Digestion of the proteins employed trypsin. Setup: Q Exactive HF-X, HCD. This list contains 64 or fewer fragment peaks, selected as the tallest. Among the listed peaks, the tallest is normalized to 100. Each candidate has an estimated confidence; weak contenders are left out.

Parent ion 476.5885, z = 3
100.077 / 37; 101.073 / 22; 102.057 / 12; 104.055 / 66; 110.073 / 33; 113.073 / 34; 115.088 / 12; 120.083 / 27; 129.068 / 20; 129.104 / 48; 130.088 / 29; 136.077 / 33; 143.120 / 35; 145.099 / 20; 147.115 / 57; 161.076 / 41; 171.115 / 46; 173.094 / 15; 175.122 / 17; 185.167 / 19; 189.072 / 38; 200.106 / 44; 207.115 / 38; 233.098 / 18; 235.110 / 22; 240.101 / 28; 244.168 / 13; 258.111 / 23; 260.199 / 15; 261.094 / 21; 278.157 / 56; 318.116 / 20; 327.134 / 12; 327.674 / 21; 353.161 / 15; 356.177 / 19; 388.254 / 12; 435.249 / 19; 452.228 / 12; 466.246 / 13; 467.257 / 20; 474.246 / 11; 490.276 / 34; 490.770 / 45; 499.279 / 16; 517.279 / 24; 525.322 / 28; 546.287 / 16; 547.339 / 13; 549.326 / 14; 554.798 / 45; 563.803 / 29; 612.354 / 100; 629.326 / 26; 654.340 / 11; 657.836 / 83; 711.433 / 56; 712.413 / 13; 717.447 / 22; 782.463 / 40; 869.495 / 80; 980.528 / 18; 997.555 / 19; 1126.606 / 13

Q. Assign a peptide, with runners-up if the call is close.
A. LGMEQSAVSHQLK 0.99

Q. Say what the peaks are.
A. 101.07 (imm Q), 102.06 (imm E), 104.06 (imm M), 110.07 (imm H), 129.10 (y1-H2O), 130.09 (y1-NH3), 143.12 (a2), 147.12 (y1), 161.08 (int GM-CO), 171.12 (b2), 189.07 (int GM), 233.10 (int ME-CO), 240.10 (int EQ-H2O), 258.11 (int EQ), 260.20 (y2), 261.09 (int ME), 318.12 (int GME), 353.16 (int SHQ), 435.25 (y8++), 452.23 (int VSHQ), 466.25 (int SHQL), 490.28 (y9-H2O++), 490.77 (y9-NH3++), 499.28 (y9++), 525.32 (y4), 554.80 (y10-H2O++), 563.80 (y10++), 612.35 (y5), 629.33 (y11++), 657.84 (y12++), 782.46 (y7), 869.50 (y8), 980.53 (y9-NH3), 997.56 (y9), 1126.61 (y10)

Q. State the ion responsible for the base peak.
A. Peak m/z 612.354 -> y5: the last 5 residues (SHQLK), charge 1+.

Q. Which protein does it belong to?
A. Winged helix-turn-helix transcriptional regulator (KII88_02705, A0AB35FXZ1, Leuconostoc gelidum), residues 42 to 54; number of other genes with the same peptide: 1.